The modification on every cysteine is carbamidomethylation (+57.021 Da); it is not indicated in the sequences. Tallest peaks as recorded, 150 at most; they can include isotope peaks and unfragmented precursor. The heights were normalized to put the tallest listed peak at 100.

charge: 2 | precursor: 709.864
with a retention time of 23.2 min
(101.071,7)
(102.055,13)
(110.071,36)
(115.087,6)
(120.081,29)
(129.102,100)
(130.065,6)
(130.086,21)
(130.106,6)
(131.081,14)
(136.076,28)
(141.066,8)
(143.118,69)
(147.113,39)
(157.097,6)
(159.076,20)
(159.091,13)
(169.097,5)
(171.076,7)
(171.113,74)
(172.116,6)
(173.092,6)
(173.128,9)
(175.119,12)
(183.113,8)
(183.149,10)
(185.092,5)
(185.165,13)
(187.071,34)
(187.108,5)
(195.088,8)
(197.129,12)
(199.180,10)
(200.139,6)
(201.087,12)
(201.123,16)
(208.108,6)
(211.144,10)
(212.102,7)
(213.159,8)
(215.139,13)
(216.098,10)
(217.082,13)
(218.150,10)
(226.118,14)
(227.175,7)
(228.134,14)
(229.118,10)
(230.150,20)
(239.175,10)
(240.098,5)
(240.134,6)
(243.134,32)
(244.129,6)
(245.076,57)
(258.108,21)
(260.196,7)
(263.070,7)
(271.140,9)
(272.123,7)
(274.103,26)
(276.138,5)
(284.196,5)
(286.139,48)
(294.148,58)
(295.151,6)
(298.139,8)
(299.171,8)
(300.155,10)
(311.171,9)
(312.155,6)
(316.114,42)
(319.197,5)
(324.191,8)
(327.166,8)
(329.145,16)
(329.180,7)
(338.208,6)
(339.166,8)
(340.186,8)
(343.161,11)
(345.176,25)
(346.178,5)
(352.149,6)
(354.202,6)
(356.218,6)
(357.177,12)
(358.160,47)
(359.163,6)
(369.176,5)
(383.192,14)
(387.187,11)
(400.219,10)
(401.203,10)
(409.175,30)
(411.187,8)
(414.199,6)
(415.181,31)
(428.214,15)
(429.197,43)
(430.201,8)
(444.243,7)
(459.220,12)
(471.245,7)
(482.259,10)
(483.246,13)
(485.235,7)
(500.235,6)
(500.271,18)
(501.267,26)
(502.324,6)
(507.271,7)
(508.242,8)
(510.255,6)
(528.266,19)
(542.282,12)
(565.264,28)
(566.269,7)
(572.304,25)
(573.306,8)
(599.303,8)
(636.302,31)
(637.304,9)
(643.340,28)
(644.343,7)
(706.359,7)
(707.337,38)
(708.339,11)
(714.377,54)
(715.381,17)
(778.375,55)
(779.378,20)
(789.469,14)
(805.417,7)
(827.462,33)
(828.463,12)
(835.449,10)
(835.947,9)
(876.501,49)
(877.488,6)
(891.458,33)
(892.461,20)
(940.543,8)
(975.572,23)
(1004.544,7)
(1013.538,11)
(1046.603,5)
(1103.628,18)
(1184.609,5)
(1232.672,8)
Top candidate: VADELIAAAGVDM[+15.9949]K (99%)
Modifications: oxidation on M13
Molecular formula: C60H103N15O22S
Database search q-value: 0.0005
Order not fixed by the main ion series: V1-A2
What each peak is:
y1 +K: 147.113
y2 +M[+15.9949]: 294.148
y3 +D: 409.175
y4 +V: 508.242
y5 +G: 565.264
y6 +A: 636.302
y7 +A: 707.337
y8 +A: 778.375
y9 +I: 891.458
y10 +L: 1004.544
b2 +VA: 171.113
b3 +D: 286.139
b4 +E: 415.181
b5 +L: 528.266
y1-H2O: 129.102
y1-NH3: 130.086
y2-CH4SO: 230.150
y2-H2O: 276.138
y3-CH4SO: 345.176
y4-CH4SO: 444.243
y5-CH4SO: 501.267
y6-CH4SO: 572.304
y7-CH4SO: 643.340
y8-CH4SO: 714.377
y9-CH4SO: 827.462
y10-CH4SO: 940.543
y12-CH4SO: 1184.609
b5-H2O: 510.255
a2: 143.118
a4: 387.187
a5: 500.271
internal AGV: 228.134
internal AAAG: 271.140
internal GVD: 272.123
internal AAGV: 299.171
internal ADE: 316.114
internal ELI-H2O: 338.208
internal AGVD: 343.161
internal ELI: 356.218
internal DEL: 358.160
internal ADEL: 429.197
internal DELI: 471.245
imm. E: 102.055
y1-H2O isotope: 130.106
b2 isotope: 172.116
y2 isotope: 295.151
y3-CH4SO isotope: 346.178
internal DEL isotope: 359.163
internal ADEL isotope: 430.201
y5 isotope: 566.269
y6-CH4SO isotope: 573.306
y6 isotope: 637.304
y7-CH4SO isotope: 644.343
y7 isotope: 708.339
y8-CH4SO isotope: 715.381
y8 isotope: 779.378
y9-CH4SO isotope: 828.463
y9 isotope: 892.461

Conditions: Peptides were generated by digestion with trypsin. The measurements used Q Exactive as the mass spectrometer and HCD for fragmentation.